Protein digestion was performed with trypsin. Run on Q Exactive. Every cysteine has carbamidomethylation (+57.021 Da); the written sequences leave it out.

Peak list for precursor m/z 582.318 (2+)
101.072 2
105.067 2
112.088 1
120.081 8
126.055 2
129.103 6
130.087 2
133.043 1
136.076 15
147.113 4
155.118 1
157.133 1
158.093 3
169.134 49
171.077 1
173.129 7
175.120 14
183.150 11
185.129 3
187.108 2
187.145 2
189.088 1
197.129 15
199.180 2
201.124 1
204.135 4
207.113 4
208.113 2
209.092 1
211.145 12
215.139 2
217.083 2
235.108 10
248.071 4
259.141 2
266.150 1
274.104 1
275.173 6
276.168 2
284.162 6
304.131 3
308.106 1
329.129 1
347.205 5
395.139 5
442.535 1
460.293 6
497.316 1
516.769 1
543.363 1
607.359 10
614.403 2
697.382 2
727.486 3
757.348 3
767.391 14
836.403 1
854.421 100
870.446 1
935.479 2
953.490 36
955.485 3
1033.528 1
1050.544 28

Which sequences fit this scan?
1. IPVSCFIATR (99%)

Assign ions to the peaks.
imm R-NH3 112.088; imm F 120.081; imm C(cam) 133.043; int(IA-CO) 157.133; y(1)-NH3 158.093; int(PV-CO) 169.134; y(1) 175.120; a(2) 183.150; int(IA) 185.129; int(VS) 187.108; int(PV) 197.129; b(2) 211.145; int(SC) 248.071; y(2)-NH3 259.141; int(PVS-H2O) 266.150; y(2) 276.168; int(PVS) 284.162; int(CF) 308.106; y(3) 347.205; int(SCF) 395.139; y(4) 460.293; y(9)-H2O²⁺ 516.769; y(5) 607.359; y(6) 767.391; y(7) 854.421; y(8)-H2O 935.479; y(8) 953.490; y(9) 1050.544

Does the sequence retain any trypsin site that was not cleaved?
No, none.

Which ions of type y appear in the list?
y1, y2, y3, y4, y5, y6, y7, y8 and y9.